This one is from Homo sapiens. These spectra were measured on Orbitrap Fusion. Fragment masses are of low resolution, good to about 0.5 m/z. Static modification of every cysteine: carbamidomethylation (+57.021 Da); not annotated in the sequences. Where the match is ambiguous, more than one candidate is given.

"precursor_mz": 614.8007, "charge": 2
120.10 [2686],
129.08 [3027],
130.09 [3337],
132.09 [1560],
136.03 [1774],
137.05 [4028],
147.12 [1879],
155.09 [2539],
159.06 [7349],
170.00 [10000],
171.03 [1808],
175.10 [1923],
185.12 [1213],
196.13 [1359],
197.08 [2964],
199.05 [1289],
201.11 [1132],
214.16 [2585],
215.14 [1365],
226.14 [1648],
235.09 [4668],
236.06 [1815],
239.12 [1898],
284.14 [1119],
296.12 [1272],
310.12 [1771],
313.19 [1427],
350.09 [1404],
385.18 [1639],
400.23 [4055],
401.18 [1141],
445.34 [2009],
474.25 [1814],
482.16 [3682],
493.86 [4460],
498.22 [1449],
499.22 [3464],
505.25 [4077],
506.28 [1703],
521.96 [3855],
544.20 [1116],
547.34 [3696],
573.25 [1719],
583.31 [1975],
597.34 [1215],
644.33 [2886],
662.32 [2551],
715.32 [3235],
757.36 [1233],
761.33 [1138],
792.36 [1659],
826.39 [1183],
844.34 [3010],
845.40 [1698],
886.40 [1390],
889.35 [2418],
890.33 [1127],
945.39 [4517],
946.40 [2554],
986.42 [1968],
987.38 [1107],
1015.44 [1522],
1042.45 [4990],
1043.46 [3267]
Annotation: 137.05 y1-H2O; 155.09 y1; 226.14 y2; 284.14 b2; 296.12 y3-NH3; 313.19 y3; 385.18 b3; 400.23 y4; 401.18 y4+i; 499.22 y5; 521.96 y10(2+); 715.32 y7; 826.39 y8-H2O; 844.34 y8; 845.40 y8+i; 945.39 y9; 946.40 y9+i; 1042.45 y10; 1043.46 y10+i
Proposed sequence: WPTETDVSSAK[Label:13C(6)15N(2)] - firm
PTMs: a heavy SILAC label on K11
Chemical formula: C47[13C]6H81N11[15N]2O20
Precursor mass error: +0.5 ppm
Intensity explained: 32%
Taxon: Homo sapiens
Observed mass: 1227.587 Da